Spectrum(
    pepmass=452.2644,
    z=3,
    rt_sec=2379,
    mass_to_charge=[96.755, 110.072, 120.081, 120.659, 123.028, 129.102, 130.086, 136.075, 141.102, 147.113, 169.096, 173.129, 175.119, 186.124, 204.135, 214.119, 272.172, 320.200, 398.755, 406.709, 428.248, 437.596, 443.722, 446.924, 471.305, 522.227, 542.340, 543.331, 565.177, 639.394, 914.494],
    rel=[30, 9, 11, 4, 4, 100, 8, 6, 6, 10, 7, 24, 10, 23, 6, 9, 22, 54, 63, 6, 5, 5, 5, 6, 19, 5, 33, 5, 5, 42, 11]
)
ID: KVNVSSTPAAKPR (0.99)
Mods: none
Elemental formula: C58H103N19O18
Monoisotopic mass: 1353.7728 Da
Intensity explained: 33%
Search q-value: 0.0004
From protein: Uncharacterized protein (TRIADDRAFT_56191, B3RXF6)
Position in protein: 884-896
Measured neutral mass: 1353.771 Da
Peaks accounted for:
- 320.200: y6²⁺
- 639.394: y6
- 542.340: y5
- 272.172: y2
- 471.305: y4
- 175.119: y1

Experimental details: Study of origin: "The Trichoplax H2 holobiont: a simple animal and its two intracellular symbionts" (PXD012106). Biological source: Trichoplax sp. H2. Experimental condition: material: whole animals. Peptides were produced with trypsin as the protease. How were the spectra acquired? On Q Exactive, using HCD.